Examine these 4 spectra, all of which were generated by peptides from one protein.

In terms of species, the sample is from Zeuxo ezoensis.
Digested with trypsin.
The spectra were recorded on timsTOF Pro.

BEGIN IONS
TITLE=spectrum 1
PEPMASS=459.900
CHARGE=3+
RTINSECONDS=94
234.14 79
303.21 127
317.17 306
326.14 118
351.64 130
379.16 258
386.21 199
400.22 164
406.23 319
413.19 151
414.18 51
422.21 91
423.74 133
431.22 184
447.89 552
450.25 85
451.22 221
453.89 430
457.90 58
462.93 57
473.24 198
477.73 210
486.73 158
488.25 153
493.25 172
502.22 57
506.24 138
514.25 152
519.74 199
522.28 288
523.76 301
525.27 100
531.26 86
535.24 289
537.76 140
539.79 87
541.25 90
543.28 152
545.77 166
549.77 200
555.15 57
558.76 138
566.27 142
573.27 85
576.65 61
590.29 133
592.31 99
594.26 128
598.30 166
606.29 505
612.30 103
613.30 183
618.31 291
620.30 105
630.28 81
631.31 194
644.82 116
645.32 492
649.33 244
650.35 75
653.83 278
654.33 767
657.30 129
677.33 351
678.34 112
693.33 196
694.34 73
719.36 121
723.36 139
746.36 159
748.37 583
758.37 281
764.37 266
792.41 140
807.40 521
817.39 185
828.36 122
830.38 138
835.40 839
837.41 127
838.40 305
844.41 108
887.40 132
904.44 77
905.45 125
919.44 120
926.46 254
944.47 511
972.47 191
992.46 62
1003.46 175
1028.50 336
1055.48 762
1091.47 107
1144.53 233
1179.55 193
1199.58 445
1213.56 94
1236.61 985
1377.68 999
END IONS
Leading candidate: AASRSFGASHTASK
Assignment confidence: 99%
Annotation: 234.14: y2, 386.21: b4, 406.23: y4, 453.89: p-H2O+++, 473.24: b5, 477.73: b10-H2O++, 486.73: b10++, 525.27: y5-H2O, 543.28: y5, 566.27: y11-NH3++, 592.31: a6, 612.30: y6-H2O, 613.30: y6-NH3, 618.31: y12++, 620.30: b6, 644.82: y13-H2O++, 645.32: y13-NH3++, 653.83: y13++, 677.33: b7, 748.37: b8, 758.37: y8, 817.39: b9-H2O, 835.40: b9, 905.45: y9, 972.47: b10, 992.46: y10, 1055.48: b11-H2O, 1144.53: b12, 1213.56: b13-H2O, 1377.68: p

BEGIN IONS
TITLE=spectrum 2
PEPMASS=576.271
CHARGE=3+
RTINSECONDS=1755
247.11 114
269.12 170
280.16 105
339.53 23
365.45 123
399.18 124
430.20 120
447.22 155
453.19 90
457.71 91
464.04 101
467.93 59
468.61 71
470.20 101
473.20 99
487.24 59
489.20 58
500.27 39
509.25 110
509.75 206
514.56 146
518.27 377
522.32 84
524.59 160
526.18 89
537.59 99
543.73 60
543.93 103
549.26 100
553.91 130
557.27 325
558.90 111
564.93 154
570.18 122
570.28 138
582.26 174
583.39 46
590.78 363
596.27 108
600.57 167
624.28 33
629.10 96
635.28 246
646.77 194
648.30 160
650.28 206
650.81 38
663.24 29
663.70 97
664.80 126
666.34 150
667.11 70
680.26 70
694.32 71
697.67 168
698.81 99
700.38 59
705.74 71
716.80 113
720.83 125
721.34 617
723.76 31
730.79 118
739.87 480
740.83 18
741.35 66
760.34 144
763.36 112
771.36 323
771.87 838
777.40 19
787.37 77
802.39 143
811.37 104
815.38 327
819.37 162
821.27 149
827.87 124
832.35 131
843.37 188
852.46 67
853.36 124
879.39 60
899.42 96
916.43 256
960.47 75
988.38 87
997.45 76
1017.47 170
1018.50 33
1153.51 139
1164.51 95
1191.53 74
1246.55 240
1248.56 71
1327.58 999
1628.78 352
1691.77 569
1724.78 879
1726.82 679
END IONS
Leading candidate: GQTLM(+15.99)YTNHFAASGGR
Assignment confidence: 99%
Annotation: 269.12: b3-H2O, 430.20: y5-NH3, 447.22: y5, 509.25: y10++, 518.27: y6, 582.26: y11-NH3++, 590.78: y11++, 596.27: b10-H2O++, 648.30: y7-NH3, 720.83: y13++, 771.36: y14++, 802.39: y8, 811.37: b7, 899.42: y9-NH3, 916.43: y9, 1017.47: y10, 1191.53: b10-H2O, 1327.58: y12

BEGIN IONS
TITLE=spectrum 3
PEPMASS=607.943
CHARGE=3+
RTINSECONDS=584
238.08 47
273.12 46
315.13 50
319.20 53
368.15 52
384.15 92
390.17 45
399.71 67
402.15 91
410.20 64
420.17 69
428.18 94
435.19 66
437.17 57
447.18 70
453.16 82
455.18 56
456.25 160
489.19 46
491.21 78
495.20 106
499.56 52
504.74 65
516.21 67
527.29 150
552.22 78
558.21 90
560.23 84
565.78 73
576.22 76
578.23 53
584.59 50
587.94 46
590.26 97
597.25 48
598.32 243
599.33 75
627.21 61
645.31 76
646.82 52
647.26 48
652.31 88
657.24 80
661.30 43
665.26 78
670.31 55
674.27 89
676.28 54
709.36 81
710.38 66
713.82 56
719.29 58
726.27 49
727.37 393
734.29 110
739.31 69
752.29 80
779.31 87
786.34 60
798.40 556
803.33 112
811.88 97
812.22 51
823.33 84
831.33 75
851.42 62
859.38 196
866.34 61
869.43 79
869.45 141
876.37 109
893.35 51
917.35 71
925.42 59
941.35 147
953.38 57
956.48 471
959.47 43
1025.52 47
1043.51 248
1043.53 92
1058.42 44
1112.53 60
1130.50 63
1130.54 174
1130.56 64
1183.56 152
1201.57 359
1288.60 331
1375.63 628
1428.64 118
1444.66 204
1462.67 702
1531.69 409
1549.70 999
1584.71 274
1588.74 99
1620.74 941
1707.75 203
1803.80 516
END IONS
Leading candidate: NSASSSSASSSAAEAAHTAK
Assignment confidence: 99%
Annotation: 273.12: b3, 319.20: y3, 399.71: y8++, 447.18: b5, 456.25: y4, 516.21: b6-H2O, 527.29: y5, 565.78: y12++, 598.32: y6, 674.27: b8-H2O, 709.36: y7-H2O, 727.37: y7, 779.31: b9, 798.40: y8, 851.42: y9-H2O, 866.34: b10, 869.45: y9, 953.38: b11, 956.48: y10, 1043.51: y11, 1112.53: y12-H2O, 1130.54: y12, 1183.56: y13-H2O, 1201.57: y13, 1288.60: y14, 1375.63: y15, 1444.66: y16-H2O, 1462.67: y16, 1531.69: y17-H2O, 1549.70: y17, 1620.74: y18, 1707.75: y19

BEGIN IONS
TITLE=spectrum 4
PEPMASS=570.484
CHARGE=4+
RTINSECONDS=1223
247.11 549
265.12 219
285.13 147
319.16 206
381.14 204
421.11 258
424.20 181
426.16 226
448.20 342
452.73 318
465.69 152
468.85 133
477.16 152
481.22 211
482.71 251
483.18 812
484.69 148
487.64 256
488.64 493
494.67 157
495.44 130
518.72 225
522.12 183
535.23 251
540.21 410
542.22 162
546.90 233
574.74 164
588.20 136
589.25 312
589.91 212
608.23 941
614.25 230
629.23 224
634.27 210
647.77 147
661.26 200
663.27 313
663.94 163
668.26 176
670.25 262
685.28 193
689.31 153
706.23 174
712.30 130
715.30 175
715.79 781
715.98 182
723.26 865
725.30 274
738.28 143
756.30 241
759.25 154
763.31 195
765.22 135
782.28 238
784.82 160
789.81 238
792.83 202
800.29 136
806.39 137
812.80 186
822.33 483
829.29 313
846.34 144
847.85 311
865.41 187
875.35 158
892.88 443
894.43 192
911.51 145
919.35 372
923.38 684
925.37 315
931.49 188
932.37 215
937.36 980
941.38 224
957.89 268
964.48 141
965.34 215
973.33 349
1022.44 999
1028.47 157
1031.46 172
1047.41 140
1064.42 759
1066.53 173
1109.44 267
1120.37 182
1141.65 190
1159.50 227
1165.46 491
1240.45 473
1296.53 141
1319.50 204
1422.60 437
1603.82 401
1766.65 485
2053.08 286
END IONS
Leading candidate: EYSDEAHQC(+57.02)HVTVDC(+57.02)EDGK
Assignment confidence: 99%
Annotation: 265.12: a2, 319.16: y3, 448.20: y4, 477.16: b4-H2O, 608.23: y5, 629.23: b10++, 670.25: b11-NH3++, 706.23: y6-NH3, 715.30: y12-H2O++, 715.79: y12-NH3++, 723.26: y6, 792.83: y13++, 822.33: y7, 892.88: y15++, 923.38: y8, 941.38: y16-H2O++, 1022.44: y9, 1159.50: y10, 1240.45: b10-NH3

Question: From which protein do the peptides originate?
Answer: Fibroin 2C (A0A8K1W4D4).

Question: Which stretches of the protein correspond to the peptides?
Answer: EYSDEAHQCHVTVDCEDGK (26-44), NSASSSSASSSAAEAAHTAK (120-139), GQTLMYTNHFAASGGR (332-347), AASRSFGASHTASK (679-692).

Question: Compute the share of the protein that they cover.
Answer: Sequence coverage: 69/808 residues, 9%.